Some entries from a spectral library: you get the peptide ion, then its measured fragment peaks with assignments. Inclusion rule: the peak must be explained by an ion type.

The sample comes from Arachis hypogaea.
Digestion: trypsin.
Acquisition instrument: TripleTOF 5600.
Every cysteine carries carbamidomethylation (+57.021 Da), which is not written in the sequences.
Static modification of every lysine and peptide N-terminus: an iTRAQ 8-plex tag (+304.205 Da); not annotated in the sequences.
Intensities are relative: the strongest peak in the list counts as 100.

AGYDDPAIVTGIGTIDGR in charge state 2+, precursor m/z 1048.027
[158.092, 3] y1-NH3
[175.118, 8] y1
[232.139, 36] y2
[347.165, 2] y3
[348.251, 3] a1
[376.247, 25] b1
[433.270, 7] b2
[460.257, 2] y4
[568.332, 5] a3
[596.330, 7] b3
[601.295, 3] y6-NH3
[618.328, 11] y6
[711.359, 26] b4
[731.397, 2] y7
[788.428, 7] y8
[826.387, 75] b5
[889.469, 10] y9
[988.542, 12] y10
[994.459, 4] b7
[1039.036, 15] prec-H2O++
[1039.557, 7] prec-NH3++
[1101.643, 3] y11
[1107.555, 6] b8
[1206.638, 5] b9
[1251.726, 5] y13-H2O
[1269.727, 100] y13
[1364.705, 4] b11
[1384.732, 2] y14
[1499.748, 2] y15
Match probability: 99%

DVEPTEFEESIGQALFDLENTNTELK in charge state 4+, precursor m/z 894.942
[406.164, 7] EFE internal
[420.235, 47] b1
[451.320, 34] y1
[519.309, 23] b2
[564.399, 21] y2
[604.263, 7] PTEFE internal
[620.347, 6] a3
[648.352, 100] b3
[675.439, 5] y3-H2O
[693.446, 8] y3
[745.409, 8] b4
[794.499, 11] y4
[828.449, 9] b5-H2O
[846.463, 9] b5
[908.526, 10] y5
[975.477, 26] b6
[1106.606, 9] y7-NH3
[1122.564, 11] b7
[1123.615, 8] y7
[1251.614, 5] b8
[1380.624, 4] b9
[1449.660, 9] b10-H2O
Match probability: 99%

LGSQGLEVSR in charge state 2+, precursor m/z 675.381
[158.091, 3] y1-NH3
[175.116, 7] y1
[245.123, 4] y2-NH3
[361.221, 8] y3
[390.302, 3] a1
[418.296, 14] b1
[472.251, 2] y4-H2O
[475.312, 4] b2
[490.258, 2] y4
[642.368, 2] y6-H2O
[660.365, 3] y6
[666.391, 4] prec-H2O++
[666.878, 3] prec-NH3++
[690.418, 3] b4
[747.436, 7] b5
[788.437, 4] y7
[860.524, 4] b6
[914.468, 3] y9-H2O
[932.462, 19] y9
[989.557, 6] b7
[1088.644, 2] b8
[1175.673, 2] b9
[1349.765, 100] prec
Match probability: 99%